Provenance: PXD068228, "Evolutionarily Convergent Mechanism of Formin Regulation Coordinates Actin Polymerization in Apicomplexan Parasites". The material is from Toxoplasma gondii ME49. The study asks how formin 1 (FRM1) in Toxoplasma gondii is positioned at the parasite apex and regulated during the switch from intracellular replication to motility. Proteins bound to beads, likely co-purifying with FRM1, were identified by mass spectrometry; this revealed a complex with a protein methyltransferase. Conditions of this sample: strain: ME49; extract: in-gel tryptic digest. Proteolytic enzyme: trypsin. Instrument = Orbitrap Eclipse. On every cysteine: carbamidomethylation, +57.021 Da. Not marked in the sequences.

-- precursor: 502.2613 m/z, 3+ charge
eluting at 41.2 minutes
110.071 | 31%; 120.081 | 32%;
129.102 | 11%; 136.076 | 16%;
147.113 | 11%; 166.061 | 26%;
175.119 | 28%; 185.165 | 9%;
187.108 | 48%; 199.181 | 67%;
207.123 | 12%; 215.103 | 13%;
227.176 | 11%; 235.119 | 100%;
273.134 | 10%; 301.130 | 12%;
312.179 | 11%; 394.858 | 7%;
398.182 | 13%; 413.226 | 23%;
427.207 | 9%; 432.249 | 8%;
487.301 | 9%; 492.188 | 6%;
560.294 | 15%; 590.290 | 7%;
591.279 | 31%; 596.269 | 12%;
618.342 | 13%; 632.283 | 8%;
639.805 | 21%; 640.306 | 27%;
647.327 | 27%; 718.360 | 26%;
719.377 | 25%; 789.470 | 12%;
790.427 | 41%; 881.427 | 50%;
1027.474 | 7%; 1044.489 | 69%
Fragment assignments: {"235.119": "internal-PH", "1044.489": "y8", "199.181": "a2", "881.427": "y7", "120.081": "immonium F", "591.279": "y9^2+", "110.071": "immonium H", "175.119": "y1", "647.327": "y5", "640.306": "y10^2+ isotope", "718.360": "y6", "413.226": "y3", "639.805": "y10^2+", "136.076": "immonium Y", "560.294": "y4", "398.182": "internal-PHY", "207.123": "internal-PH-CO", "301.130": "internal-HY", "227.176": "b2", "312.179": "y2", "273.134": "internal-HY-CO", "632.283": "internal-PHYYA", "1027.474": "y8-NH3"}
Matches: {"IIPHYYASFTHR": "99%"}
Mods: none | Elemental formula: C72H101N19O17 | Theoretical neutral mass: 1503.7623 Da | Intensity explained: 71% | From protein: CRAL-TRIO domain-containing protein (TGME49_215160, A0A125YPS2) | Protein positions: 67-78 | Taxon: Toxoplasma gondii | Measured neutral mass: 1503.762 Da | Order not shown by the fragments: none